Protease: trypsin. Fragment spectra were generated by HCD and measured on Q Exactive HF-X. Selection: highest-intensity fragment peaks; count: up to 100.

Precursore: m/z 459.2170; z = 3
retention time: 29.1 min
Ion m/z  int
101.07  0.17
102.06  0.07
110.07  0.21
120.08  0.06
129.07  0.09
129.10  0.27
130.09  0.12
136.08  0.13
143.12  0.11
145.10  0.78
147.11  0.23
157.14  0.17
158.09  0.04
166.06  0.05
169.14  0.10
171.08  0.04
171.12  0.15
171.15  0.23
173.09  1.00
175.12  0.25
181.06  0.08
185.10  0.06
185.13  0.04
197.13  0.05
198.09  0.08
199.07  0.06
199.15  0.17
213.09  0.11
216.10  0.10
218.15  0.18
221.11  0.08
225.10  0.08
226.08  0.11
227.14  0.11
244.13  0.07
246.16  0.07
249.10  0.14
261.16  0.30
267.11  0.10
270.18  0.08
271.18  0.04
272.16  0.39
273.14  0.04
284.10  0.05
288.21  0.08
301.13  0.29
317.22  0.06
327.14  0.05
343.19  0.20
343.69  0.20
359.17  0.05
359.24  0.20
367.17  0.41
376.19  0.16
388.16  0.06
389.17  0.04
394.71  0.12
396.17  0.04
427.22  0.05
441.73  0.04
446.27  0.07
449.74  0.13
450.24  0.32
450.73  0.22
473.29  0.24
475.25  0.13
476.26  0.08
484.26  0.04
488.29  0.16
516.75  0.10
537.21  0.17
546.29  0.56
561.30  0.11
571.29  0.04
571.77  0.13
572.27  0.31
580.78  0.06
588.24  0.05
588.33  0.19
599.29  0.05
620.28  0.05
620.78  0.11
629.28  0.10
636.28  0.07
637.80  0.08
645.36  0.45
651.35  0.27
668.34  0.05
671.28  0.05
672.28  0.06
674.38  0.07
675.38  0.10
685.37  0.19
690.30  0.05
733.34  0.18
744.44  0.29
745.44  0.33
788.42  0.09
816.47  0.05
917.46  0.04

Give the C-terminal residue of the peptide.
Arginine, written R.

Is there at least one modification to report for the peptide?
No.

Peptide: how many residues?
11 residues.

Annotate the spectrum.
{"y1": 175.12, "y2": 246.16, "y3": 359.24, "y4": 488.29, "y5": 651.35, "y6": 788.42, "y6^2": 394.71, "y7": 917.46, "y8^2": 516.75, "y9^2": 580.78, "y10^2": 637.80, "b2": 216.10, "y1-NH3": 158.09, "y9-H2O^2": 571.77, "y9-NH3^2": 572.27, "b2-H2O": 198.09, "b2-NH3": 199.07, "b3-NH3": 327.14, "immonium Q": 101.07, "immonium E": 102.06, "immonium H": 110.07, "immonium Y": 136.08}

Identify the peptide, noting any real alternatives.
1. TNQDEHYELAR: 0.99
Probable second peptide in the scan: TAVVAVDNK, charge 2, m/z 458.76; its peaks: y1 147.11, b2 173.09, y2 261.16, b3 272.16, y3 376.19, y5 546.29, y6 645.36, y7 744.44